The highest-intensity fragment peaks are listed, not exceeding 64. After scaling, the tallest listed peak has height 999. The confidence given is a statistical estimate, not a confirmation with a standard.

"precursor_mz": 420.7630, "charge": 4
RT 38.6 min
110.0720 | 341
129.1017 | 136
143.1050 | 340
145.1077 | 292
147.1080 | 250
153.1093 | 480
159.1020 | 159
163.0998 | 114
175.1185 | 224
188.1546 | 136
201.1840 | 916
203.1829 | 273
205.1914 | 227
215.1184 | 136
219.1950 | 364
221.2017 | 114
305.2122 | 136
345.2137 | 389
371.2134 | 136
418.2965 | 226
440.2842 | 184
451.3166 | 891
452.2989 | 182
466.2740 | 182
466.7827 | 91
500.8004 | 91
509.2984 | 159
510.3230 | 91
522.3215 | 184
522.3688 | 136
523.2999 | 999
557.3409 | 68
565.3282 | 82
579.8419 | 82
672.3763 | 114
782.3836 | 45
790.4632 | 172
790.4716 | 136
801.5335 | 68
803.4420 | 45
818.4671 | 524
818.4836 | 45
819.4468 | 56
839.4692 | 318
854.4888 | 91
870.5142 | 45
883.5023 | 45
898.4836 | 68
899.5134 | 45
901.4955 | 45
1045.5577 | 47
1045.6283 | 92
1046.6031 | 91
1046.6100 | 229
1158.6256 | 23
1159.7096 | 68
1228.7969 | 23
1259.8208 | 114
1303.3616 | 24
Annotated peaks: {"b6^2+": 523.2999, "y1": 451.3166, "b4": 818.4671, "b3^2+": 345.2137, "b1": 418.2965, "b5^2+": 466.2740, "intact tag": 305.2122, "a4": 790.4716, "b7^2+": 579.8419}
Call: (+304.21)-LRDEINLAK(+304.21) [very strong, 99%]
Matched intensity: 31% | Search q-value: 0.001 | Precursor neutral mass: 1679.023 Da | Stretches of unproven order: R2-D3

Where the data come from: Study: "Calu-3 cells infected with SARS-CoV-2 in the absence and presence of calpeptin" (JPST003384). Species sampled: Homo sapiens. Sample conditions: strain: Calu-3; material: cells. The protease here was trypsin. Spectrometer: TripleTOF 5600.